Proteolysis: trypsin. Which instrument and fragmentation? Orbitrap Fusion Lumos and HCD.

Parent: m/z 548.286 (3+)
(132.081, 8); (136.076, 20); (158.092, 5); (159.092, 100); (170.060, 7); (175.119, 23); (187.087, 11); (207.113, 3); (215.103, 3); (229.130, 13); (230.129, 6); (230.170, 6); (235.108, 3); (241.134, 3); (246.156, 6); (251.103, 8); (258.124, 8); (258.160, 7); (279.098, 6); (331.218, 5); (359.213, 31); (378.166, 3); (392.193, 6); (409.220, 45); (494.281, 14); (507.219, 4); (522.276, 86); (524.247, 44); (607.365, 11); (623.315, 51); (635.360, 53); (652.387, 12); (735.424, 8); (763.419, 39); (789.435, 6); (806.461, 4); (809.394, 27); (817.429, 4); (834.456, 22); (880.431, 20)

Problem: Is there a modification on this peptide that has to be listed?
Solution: Yes, it has a TMT 6/10/11-plex tag on the N-terminus.

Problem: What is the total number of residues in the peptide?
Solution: 11 residues long.

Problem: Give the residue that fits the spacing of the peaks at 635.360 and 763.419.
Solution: The difference is 128.059, which corresponds to glutamine (Q), residue mass 128.059.

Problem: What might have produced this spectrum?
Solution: [TMT6plex]-EYLQAWVDYAR (confidence 99%)

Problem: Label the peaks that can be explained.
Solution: 175.119 = y_1, 246.156 = y_2, 409.220 = y_3, 524.247 = y_4, 623.315 = y_5, 809.394 = y_6, 880.431 = y_7, 359.213 = b_1, 522.276 = b_2, 635.360 = b_3, 763.419 = b_4, 834.456 = b_5, 158.092 = y_1-NH3, 229.130 = y_2-NH3, 392.193 = y_3-NH3, 507.219 = y_4-NH3, 817.429 = b_5-NH3, 331.218 = a_1, 494.281 = a_2, 607.365 = a_3, 735.424 = a_4, 806.461 = a_5, 207.113 = int(YA-CO), 215.103 = int(VD), 230.129 = int(AW-CO), 235.108 = int(YA), 251.103 = int(DY-CO), 258.124 = int(AW), 279.098 = int(DY), 378.166 = int(VDY), 136.076 = immonium Y, 159.092 = immonium W, 230.170 = whole tag

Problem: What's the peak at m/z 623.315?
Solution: mz=623.315; ion=y_5; description=the last 5 residues (VDYAR), charge 1+

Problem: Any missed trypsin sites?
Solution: There are none.

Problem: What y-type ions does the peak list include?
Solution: y1, y2, y3, y4, y5, y6 and y7.

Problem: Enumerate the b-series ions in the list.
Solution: b1, b2, b3, b4 and b5.